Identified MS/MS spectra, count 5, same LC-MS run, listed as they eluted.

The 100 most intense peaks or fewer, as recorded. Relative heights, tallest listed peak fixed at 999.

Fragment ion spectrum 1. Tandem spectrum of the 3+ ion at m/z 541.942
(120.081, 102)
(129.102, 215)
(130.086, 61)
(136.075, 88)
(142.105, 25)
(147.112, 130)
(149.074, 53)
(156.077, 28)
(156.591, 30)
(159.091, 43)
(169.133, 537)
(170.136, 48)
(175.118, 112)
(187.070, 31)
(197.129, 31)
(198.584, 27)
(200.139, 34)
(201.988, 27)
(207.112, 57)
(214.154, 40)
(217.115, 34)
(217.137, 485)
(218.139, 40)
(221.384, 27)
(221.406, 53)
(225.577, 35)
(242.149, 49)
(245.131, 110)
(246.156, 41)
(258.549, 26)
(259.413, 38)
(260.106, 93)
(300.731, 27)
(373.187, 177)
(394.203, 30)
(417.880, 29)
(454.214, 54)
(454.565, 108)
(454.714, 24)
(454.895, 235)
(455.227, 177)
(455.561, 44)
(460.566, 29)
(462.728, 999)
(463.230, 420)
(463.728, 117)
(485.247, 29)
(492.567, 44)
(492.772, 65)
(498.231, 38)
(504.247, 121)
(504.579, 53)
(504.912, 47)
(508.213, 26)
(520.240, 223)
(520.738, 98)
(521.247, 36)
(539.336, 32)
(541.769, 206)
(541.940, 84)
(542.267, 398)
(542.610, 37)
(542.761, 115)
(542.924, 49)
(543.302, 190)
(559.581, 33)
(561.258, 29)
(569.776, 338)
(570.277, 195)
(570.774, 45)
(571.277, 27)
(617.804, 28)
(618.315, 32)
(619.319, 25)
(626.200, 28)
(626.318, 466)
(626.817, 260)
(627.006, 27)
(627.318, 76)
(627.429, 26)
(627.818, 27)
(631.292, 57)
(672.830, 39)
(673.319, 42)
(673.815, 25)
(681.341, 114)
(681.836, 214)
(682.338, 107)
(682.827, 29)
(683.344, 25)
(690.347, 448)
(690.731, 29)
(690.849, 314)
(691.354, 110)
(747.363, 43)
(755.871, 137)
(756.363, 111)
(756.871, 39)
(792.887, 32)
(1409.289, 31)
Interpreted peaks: 175.118 (y1), 214.154 (int QL-CO), 217.137 (a2), 218.139 (a2 isotope), 242.149 (int QL), 245.131 (b2), 260.106 (int MQ), 373.187 (b3), 394.203 (y10^2+), 417.880 (y14^3+), 454.214 (y11-NH3^2+), 454.714 (y11-NH3^2+ isotope), 460.566 (y15^3+), 462.728 (y11^2+), 463.230 (y11^2+ isotope), 463.728 (y11^2+ 2nd isotope), 504.247 (y16^3+), 504.579 (y16^3+ isotope), 504.912 (y16^3+ 2nd isotope), 520.240 (y12^2+), 520.738 (y12^2+ isotope), 541.940 (prec^3+), 561.258 (y13-NH3^2+), 569.776 (y13^2+), 570.277 (y13^2+ isotope), 570.774 (y13^2+ 2nd isotope), 571.277 (y13^2+ 3rd isotope), 617.804 (y14-NH3^2+), 626.318 (y14^2+), 626.817 (y14^2+ isotope), 627.318 (y14^2+ 2nd isotope), 627.818 (y14^2+ 3rd isotope), 631.292 (y9), 681.341 (y15-H2O^2+), 681.836 (y15-NH3^2+), 682.338 (y15-NH3^2+ isotope), 690.347 (y15^2+), 690.849 (y15^2+ isotope), 691.354 (y15^2+ 2nd isotope), 747.363 (y16-NH3^2+), 755.871 (y16^2+)
Best candidate: LMQLVDHRGGGGGGGGR
Assignment confidence: 0.99
Chemical formula: C65H110N26O21S
Matched intensity: 60%

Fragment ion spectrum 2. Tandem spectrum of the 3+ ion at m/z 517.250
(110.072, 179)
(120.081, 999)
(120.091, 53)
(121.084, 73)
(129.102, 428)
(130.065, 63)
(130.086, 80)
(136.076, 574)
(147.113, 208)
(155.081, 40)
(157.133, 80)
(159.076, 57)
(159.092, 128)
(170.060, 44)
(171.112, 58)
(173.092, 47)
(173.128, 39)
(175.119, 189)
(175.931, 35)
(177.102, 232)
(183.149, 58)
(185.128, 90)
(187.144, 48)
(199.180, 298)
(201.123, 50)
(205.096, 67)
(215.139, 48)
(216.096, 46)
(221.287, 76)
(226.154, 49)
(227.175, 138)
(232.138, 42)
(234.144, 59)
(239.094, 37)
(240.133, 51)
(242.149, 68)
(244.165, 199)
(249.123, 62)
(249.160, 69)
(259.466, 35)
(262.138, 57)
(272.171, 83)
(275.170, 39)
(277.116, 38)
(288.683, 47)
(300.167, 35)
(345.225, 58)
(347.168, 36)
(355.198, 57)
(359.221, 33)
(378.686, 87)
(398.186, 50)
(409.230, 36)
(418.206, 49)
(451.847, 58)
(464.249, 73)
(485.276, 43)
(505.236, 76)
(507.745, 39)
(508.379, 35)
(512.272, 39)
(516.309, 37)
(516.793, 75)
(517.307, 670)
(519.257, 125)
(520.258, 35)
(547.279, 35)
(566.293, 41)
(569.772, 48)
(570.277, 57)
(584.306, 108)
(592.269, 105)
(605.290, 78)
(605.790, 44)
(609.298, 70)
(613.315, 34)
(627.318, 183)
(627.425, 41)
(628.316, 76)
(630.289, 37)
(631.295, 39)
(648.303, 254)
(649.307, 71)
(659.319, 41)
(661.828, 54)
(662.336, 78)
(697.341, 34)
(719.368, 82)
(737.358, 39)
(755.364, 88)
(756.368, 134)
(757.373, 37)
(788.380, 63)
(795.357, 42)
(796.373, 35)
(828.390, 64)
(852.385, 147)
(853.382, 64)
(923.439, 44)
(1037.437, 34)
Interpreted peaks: 120.081 (imm(F)), 121.084 (imm(F) isotope), 129.102 (y1-H2O), 130.086 (y1-NH3), 136.076 (imm(Y)), 147.113 (y1), 226.154 (y2-H2O), 244.165 (y2), 355.198 (y3-NH3), 398.186 (y6^2+), 464.249 (b4), 519.257 (y4), 520.258 (y4 isotope), 584.306 (y5-CH4SO), 609.298 (b5-H2O), 627.318 (b5), 628.316 (b5 isotope), 630.289 (y5-H2O), 648.303 (y5), 649.307 (y5 isotope), 737.358 (b7-H2O), 755.364 (b7), 795.357 (y6), 852.385 (y7), 853.382 (y7 isotope), 923.439 (y8)
Best candidate: KTFSYAGFEM(ox)QPK
Assignment confidence: 0.99
Chemical formula: C71H104N16O21S
Matched intensity: 43%

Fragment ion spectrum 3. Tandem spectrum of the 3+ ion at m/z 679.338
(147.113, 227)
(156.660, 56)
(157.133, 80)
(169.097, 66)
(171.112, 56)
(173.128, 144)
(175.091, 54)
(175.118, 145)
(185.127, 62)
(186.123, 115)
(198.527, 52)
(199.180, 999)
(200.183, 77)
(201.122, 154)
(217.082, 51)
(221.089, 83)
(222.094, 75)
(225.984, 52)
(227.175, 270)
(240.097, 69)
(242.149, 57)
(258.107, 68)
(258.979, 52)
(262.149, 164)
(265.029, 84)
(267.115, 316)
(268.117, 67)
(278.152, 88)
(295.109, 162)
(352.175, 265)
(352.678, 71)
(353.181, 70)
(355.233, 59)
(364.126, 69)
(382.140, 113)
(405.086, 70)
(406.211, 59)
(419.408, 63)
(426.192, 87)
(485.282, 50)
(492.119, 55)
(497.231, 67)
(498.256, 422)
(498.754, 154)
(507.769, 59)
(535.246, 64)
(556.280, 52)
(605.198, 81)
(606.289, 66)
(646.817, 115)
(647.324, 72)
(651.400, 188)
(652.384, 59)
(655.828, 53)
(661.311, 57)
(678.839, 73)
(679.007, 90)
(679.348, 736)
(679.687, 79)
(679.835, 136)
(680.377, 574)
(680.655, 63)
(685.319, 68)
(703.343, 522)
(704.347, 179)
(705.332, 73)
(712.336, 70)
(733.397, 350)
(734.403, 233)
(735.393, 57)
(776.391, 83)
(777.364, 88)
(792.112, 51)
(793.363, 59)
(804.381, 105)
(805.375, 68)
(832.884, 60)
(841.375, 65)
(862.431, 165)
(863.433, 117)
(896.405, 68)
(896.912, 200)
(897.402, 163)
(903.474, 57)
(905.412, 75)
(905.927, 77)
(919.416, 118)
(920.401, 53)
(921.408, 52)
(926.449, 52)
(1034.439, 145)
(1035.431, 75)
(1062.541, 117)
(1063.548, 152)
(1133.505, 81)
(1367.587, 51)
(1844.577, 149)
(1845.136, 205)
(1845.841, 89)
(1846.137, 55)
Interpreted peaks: 147.113 (y1), 199.180 (a2), 200.183 (a2 isotope), 227.175 (b2), 278.152 (y2), 352.175 (y6^2+), 352.678 (y6^2+ isotope), 355.233 (b3), 406.211 (y3), 535.246 (y4), 606.289 (y5), 685.319 (y6-H2O), 703.343 (y6), 704.347 (y6 isotope), 804.381 (y7), 832.884 (y15-NH3^2+), 841.375 (y15^2+), 896.405 (y16-H2O^2+), 896.912 (y16-NH3^2+), 903.474 (b8), 905.412 (y16^2+), 919.416 (y8), 1034.439 (y9), 1133.505 (y10), 1367.587 (y12)
Best candidate: LIQEGKAYVDDTPAEQMK
Assignment confidence: 0.99
Chemical formula: C88H142N22O31S
Matched intensity: 32%

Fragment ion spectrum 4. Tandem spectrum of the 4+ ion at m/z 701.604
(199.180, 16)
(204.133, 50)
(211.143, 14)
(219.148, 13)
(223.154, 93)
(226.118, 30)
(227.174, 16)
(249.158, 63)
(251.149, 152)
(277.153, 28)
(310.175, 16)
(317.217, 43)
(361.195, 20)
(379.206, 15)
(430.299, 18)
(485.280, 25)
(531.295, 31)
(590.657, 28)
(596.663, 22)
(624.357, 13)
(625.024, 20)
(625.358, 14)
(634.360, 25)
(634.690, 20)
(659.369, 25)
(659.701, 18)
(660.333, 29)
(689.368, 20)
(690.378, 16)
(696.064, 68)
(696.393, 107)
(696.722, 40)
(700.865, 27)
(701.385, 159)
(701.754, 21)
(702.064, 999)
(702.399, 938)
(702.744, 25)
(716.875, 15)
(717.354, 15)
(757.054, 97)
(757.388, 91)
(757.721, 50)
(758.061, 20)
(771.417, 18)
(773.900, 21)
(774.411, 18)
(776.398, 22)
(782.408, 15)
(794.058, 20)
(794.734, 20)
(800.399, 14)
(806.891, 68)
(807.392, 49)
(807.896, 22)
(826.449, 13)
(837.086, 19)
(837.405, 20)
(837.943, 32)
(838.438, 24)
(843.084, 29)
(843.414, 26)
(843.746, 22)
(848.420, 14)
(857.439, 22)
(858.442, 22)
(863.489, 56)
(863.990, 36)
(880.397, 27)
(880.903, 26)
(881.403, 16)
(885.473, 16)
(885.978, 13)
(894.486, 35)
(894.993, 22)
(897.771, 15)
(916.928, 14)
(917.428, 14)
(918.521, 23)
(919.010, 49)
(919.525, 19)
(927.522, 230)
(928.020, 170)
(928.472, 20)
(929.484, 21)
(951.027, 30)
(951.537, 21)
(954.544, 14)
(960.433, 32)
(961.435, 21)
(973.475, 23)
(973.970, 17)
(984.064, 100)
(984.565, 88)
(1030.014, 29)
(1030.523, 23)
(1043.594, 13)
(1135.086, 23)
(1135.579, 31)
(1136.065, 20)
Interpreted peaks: 249.158 (a2), 277.153 (b2), 757.054 (y20^3+), 757.388 (y20^3+ isotope), 757.721 (y20^3+ 2nd isotope), 758.061 (y20^3+ 3rd isotope), 843.084 (y22^3+), 843.414 (y22^3+ isotope), 843.746 (y22^3+ 2nd isotope), 916.928 (y16^2+), 917.428 (y16^2+ isotope), 973.475 (y17^2+), 973.970 (y17^2+ isotope), 1030.014 (y18^2+), 1030.523 (y18^2+ isotope), 1135.086 (y20^2+), 1135.579 (y20^2+ isotope)
Best candidate: IYEEPIILSREPSASEEEKELGER
Assignment confidence: 0.90
Chemical formula: C121H195N31O45
Matched intensity: 11%

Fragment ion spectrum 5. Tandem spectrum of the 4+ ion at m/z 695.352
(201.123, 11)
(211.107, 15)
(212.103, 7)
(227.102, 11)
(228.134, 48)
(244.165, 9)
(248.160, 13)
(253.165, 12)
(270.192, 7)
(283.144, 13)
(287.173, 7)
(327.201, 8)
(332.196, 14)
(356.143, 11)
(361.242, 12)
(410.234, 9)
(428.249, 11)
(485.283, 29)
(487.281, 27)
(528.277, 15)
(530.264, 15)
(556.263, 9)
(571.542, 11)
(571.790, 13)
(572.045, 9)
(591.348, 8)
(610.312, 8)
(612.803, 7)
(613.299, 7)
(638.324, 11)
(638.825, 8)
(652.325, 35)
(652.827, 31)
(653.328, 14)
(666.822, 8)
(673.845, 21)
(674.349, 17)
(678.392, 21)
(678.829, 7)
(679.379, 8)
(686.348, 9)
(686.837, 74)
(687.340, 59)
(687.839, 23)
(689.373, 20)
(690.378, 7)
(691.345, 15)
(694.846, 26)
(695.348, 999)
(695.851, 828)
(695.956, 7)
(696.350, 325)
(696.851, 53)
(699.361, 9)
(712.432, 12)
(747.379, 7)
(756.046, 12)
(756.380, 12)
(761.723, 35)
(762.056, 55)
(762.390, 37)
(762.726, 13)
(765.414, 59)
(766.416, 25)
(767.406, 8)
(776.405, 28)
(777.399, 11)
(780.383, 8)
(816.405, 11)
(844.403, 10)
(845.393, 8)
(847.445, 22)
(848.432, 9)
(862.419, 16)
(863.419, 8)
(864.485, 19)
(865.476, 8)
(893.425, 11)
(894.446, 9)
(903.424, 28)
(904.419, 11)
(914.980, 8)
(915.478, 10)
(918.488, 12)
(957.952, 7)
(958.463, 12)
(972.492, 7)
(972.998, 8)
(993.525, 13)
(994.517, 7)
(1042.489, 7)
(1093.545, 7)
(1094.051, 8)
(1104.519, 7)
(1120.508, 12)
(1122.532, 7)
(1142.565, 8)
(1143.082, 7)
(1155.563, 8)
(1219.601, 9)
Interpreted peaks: 211.107 (b2-NH3), 228.134 (b2), 248.160 (y2), 287.173 (y5-H2O^2+), 327.201 (b3), 356.143 (int PEE), 361.242 (y3), 591.348 (y5), 610.312 (y11^2+), 678.392 (y6), 695.348 (prec^4+), 765.414 (y7), 766.416 (y7 isotope), 780.383 (b13^2+), 844.403 (b22^3+), 847.445 (y8-NH3), 864.485 (y8), 893.425 (b15^2+), 957.952 (b16^2+), 993.525 (y9), 1042.489 (b18-NH3^2+), 1219.601 (y11)
Best candidate: VQVEYKGETKSFYPEEVSSMVLTK
Assignment confidence: 0.90
Chemical formula: C125H196N28O41S
Matched intensity: 37%

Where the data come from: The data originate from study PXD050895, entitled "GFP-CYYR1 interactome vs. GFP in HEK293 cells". Organism of origin: Homo sapiens. Sample details: strain: HEK293; material: cell lysate; extract: GFP-Trap affinity pull-down. Enzymatic digestion was performed using trypsin. Spectra from Q Exactive HF-X, fragmentation method HCD.